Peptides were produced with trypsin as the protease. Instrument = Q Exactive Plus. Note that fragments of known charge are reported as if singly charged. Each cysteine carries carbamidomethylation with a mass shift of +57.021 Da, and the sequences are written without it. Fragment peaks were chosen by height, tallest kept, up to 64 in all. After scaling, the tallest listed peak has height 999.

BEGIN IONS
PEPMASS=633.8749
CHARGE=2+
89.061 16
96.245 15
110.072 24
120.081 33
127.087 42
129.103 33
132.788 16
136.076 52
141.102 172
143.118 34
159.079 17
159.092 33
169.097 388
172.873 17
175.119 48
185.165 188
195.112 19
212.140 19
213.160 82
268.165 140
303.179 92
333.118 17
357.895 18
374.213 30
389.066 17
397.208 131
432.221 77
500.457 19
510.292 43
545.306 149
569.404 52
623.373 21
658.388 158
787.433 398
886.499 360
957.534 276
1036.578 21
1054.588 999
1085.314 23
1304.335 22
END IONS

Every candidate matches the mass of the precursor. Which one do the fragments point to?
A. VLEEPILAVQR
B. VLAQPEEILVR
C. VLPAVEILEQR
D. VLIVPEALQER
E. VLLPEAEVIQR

VLPAVEILEQR, labeled C.

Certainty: 99%
Labelled peaks: 141.102 is int PA-CO, 169.097 is int PA, 175.119 is y1, 185.165 is a2, 213.160 is b2, 268.165 is int PAV, 303.179 is y2, 397.208 is int PAVE, 432.221 is y3, 510.292 is int PAVEI, 545.306 is y4, 623.373 is int PAVEIL, 658.388 is y5, 787.433 is y6, 886.499 is y7, 957.534 is y8, 1036.578 is y9-H2O, 1054.588 is y9